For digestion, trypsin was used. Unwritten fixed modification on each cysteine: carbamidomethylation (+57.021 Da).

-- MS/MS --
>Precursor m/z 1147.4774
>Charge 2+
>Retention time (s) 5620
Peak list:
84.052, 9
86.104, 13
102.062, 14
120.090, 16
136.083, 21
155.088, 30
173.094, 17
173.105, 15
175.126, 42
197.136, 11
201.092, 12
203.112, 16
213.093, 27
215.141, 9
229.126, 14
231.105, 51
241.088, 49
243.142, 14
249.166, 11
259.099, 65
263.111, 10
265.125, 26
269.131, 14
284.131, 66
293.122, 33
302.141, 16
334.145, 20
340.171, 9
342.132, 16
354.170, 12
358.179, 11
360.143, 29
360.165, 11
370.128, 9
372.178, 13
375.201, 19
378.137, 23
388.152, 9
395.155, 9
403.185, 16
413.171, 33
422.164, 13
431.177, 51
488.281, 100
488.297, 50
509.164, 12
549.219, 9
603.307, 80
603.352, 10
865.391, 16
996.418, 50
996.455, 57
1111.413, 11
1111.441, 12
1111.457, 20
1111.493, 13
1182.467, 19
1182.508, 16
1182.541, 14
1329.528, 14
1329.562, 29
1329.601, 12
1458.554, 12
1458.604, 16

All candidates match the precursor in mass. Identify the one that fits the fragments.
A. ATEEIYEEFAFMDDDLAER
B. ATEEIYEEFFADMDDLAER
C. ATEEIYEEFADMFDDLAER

Which one? C, ATEEIYEEFADMFDDLAER. Matched b and y ions per candidate: 10 for A, 9 for B and 12 for C.

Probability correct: 99%
Fragment ions: b2 = 173.094; b3 = 302.141; y3-NH3 = 358.179; internal EEI = 372.178; y3 = 375.201; b4-H2O = 413.171; b4 = 431.177; y4 = 488.281; y5 = 603.307; y7 = 865.391; y8 = 996.455; y9 = 1111.457; y10 = 1182.508; y11 = 1329.562; y12 = 1458.604